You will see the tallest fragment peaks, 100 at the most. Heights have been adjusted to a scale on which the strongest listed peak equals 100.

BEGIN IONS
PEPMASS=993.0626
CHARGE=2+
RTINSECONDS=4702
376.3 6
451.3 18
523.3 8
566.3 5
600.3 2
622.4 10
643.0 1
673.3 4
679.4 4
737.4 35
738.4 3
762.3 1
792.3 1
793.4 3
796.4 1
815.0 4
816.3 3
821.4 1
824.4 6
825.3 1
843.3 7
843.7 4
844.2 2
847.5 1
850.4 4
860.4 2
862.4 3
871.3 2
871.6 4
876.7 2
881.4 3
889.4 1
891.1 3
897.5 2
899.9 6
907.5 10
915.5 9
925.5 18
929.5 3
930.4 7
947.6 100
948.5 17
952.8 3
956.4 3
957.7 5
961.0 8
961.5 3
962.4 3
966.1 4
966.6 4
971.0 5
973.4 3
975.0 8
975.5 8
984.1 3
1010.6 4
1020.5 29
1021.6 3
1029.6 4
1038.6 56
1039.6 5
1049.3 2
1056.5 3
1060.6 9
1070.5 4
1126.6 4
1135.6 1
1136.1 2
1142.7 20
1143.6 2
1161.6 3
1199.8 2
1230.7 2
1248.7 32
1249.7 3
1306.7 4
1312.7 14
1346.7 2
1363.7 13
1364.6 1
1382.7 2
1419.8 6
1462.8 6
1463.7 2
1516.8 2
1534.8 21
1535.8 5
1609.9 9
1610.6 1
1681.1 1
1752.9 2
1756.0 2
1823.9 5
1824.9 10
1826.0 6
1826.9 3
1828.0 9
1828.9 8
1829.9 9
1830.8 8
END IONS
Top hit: (tmtpro)-AFVDSTLPGNLDK(tmtpro) (prob. 0.99)
Modified residues: a TMTpro tag on the N-terminus and a TMTpro tag on K13 | Calculated mass: 1984.1126 Da | Error: -1.0 ppm | Matched intensity: 66% | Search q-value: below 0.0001 | Protein: triacylglycerol lipase (KY5_1594c, A0A291Q4U8) | Residues: 147-159 | Residues whose order the peaks leave open: none
Explained peaks:
- 376.3: b1
- 451.3: y1
- 523.3: b2
- 566.3: y2
- 622.4: b3
- 679.4: y3
- 737.4: b4
- 738.4: b4 isotope
- 793.4: y4
- 824.4: b5
- 825.3: b5 isotope
- 850.4: y5
- 907.5: b6-H2O
- 925.5: b6
- 929.5: y6-H2O
- 930.4: y6-NH3
- 947.6: y6
- 948.5: y6 isotope
- 984.1: precursor-H2O 2+
- 1010.6: a7
- 1020.5: b7-H2O
- 1021.6: b7-H2O isotope
- 1038.6: b7
- 1039.6: b7 isotope
- 1060.6: y7
- 1135.6: b8
- 1161.6: y8
- 1230.7: y9-H2O
- 1248.7: y9
- 1249.7: y9 isotope
- 1306.7: b10
- 1346.7: y10-NH3
- 1363.7: y10
- 1364.6: y10 isotope
- 1419.8: b11
- 1462.8: y11
- 1463.7: y11 isotope
- 1516.8: b12-H2O
- 1534.8: b12
- 1535.8: b12 isotope
- 1609.9: y12

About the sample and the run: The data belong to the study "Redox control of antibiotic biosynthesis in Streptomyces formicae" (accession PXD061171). Taxon: Streptomyces formicae. Conditions of this sample: material: whole-cell biomass; medium: SFM agar; time: 5 days growth. Enzymatic digestion was performed using trypsin. The measurements used Orbitrap Eclipse as the mass spectrometer and CID for fragmentation. Low-resolution MS/MS; allow 0.5 m/z on fragment masses.